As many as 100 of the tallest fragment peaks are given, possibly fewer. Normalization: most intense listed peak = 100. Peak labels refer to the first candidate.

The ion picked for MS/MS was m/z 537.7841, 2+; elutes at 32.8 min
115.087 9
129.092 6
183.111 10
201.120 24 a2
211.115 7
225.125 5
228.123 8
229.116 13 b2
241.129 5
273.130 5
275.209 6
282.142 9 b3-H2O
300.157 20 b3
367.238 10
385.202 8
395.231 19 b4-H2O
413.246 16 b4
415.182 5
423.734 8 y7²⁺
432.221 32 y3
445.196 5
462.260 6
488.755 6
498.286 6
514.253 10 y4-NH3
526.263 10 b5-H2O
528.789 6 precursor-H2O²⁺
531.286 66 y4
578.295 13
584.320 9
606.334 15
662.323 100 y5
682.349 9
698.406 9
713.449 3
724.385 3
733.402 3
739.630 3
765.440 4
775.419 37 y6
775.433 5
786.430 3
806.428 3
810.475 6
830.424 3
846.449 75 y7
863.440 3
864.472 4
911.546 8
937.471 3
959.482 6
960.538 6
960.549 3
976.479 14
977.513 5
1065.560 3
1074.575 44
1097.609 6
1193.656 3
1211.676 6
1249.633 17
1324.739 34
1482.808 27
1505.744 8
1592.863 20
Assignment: EVALMVQER
Chance of being right: 99%
Modified residues: none
Theoretical neutral mass: 1073.5539 Da
Bond coverage: 5 of 8
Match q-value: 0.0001
Protein: Alpha-aminoadipic semialdehyde dehydrogenase (Aldh7a1, Q9DBF1)
Protein's organism: Mus musculus
Neutral mass: 1073.554 Da

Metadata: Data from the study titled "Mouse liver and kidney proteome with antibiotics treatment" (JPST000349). Origin (species): Mus musculus. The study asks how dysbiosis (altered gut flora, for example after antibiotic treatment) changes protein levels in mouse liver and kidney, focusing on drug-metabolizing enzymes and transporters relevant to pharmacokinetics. Liver and kidney membrane fractions (crude and plasma membrane), digested and analysed on a TripleTOF 5600 in information-dependent acquisition mode. Sample conditions: material: liver. For digestion, trypsin was used. Run on TripleTOF 5600.